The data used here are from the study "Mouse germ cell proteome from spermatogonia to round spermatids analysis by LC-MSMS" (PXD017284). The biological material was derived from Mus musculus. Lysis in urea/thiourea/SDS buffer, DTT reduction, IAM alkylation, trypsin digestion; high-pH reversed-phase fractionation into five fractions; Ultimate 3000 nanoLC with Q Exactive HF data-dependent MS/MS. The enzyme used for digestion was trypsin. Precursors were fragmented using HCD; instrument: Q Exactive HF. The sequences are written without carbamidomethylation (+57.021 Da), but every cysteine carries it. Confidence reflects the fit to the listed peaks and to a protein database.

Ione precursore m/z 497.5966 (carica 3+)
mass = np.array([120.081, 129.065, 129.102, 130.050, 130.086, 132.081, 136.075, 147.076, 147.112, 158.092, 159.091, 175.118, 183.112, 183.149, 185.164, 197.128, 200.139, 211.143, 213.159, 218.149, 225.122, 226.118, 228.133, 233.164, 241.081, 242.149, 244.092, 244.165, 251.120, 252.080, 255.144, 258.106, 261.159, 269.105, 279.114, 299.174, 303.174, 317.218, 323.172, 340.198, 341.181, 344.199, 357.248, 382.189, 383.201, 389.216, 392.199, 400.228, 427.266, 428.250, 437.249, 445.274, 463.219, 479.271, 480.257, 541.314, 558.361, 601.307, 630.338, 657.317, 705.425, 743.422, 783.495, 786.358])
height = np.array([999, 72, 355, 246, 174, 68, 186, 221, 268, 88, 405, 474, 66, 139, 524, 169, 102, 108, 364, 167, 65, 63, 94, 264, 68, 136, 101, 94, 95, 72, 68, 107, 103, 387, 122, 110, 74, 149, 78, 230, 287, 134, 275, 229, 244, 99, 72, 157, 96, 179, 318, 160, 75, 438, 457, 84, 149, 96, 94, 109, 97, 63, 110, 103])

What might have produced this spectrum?
MHIFGAEFIQVAK (very strong, 99%)

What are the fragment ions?
- 120.081: F immonium
- 129.102: y1-18
- 130.086: y1-17
- 147.112: y1
- 200.139: y2-18
- 218.149: y2
- 258.106: GAE internal
- 269.105: b2
- 317.218: y3
- 382.189: b3
- 389.216: FIQ internal
- 427.266: y4-18
- 428.250: y4-17
- 445.274: y4
- 558.361: y5
- 657.317: b6
- 705.425: y6
- 786.358: b7